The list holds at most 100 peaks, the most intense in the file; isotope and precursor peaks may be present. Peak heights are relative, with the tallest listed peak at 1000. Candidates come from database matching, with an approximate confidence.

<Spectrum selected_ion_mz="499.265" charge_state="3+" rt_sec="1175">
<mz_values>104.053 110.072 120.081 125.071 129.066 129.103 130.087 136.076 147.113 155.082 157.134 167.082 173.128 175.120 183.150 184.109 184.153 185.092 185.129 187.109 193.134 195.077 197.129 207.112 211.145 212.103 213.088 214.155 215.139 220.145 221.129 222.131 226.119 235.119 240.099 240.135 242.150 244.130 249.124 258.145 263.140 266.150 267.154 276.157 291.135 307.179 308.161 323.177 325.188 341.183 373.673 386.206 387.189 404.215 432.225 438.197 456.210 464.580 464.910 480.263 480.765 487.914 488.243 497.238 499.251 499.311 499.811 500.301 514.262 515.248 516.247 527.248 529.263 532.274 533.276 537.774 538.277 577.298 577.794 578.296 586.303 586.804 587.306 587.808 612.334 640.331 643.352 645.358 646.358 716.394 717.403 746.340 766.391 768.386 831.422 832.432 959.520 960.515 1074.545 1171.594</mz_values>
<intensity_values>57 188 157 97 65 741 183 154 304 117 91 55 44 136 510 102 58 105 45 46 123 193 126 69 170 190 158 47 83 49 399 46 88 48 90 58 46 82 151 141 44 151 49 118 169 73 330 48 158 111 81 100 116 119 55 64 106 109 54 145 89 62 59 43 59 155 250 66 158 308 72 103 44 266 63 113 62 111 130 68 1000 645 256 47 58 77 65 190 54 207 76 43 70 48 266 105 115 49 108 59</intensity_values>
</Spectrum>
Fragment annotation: y1 +K = 147.113, y2 +E = 276.157, y3 +Q = 404.215, y4 +Q = 532.274, y5 +I = 645.358, y6 +A = 716.394, y7 +D = 831.422, y8 +K = 959.520, y8 2+ = 480.263, y9 +D = 1074.545, y9 2+ = 537.774, y10 +P = 1171.594, y10 2+ = 586.303, b2 +NP = 212.103, b3 +L = 325.188, y1-H2O = 129.103, y1-NH3 = 130.087, y2-H2O = 258.145, y3-H2O = 386.206, y3-NH3 = 387.189, y4-H2O = 514.262, y4-NH3 = 515.248, y9-NH3 2+ = 529.263, y10-H2O 2+ = 577.298, y10-NH3 2+ = 577.794, b2-NH3 = 195.077, b3-H2O = 307.179, b3-NH3 = 308.161, a2 = 184.109, int. AI-CO = 157.134, int. PL-CO = 183.150, int. PD-CO = 185.092, int. AI = 185.129, int. PL = 211.145, int. PD = 213.088, int. IQ-CO = 214.155, int. IQ = 242.150, int. DK = 244.130, int. PDK = 341.183, int. PDKD = 456.210, int. IQQE = 499.251, int. PDKDA = 527.248, int. PDKDAI = 640.331, int. PL-CO M+1 = 184.153, y8 2+ M+1 = 480.765, y4-NH3 M+1 = 516.247, y4 M+1 = 533.276, y9 2+ M+1 = 538.277, y10-NH3 2+ M+1 = 578.296, y10 2+ M+1 = 586.804, y10 2+ M+2 = 587.306, y10 2+ M+3 = 587.808, y5 M+1 = 646.358, y6 M+1 = 717.403, y7 M+1 = 832.432, y8 M+1 = 960.515
Top hit: NPLPDKDAIQQEK (99%)
Formula: C64H106N18O23; Explained intensity: 69%; Backbone bonds with an ion: 11 of 12; Order not shown by the fragments: N1-P2

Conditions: Protease for the digest: trypsin. MS used: Q Exactive HF.